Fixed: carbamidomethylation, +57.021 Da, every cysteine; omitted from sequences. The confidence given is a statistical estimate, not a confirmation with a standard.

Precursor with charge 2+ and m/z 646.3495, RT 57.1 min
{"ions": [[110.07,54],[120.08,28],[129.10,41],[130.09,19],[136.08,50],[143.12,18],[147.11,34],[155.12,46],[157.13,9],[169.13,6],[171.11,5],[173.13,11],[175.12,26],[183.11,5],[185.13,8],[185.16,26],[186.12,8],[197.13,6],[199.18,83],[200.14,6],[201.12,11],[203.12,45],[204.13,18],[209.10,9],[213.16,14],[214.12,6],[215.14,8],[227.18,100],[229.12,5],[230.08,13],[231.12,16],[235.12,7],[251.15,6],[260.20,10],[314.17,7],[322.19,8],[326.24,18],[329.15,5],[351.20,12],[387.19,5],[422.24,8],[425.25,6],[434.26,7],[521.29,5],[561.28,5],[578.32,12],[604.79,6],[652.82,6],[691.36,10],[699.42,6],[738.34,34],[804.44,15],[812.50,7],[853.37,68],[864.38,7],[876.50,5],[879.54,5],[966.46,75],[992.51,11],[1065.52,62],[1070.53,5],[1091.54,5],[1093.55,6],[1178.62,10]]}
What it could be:
- ILVLN(+0.98)CGSSSLK - tentative
- ILVIN(+0.98)CGSSSLK - tentative
The sequence fits with Ile and with Leu.
Fragment ions (first sequence): {"147.11": "y1", "260.20": "y2", "434.26": "y4", "521.29": "y5", "578.32": "y6", "738.34": "y7", "853.37": "y8", "966.46": "y9", "1065.52": "y10", "1178.62": "y11", "227.18": "b2", "326.24": "b3", "129.10": "y1-H2O", "130.09": "y1-NH3", "199.18": "a2", "173.13": "internal-SL-CO", "183.11": "internal-SL-H2O", "185.16": "internal-LV-CO", "201.12": "internal-SL", "213.16": "internal-LV", "229.12": "internal-LN(+0.98)"}

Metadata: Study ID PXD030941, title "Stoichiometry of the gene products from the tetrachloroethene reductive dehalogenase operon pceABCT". Organism(s): Dehalobacter restrictus. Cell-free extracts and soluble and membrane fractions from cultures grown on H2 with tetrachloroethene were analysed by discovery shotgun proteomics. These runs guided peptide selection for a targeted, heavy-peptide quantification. Cleaved with trypsin. Acquired on Orbitrap Exploris 480 with HCD.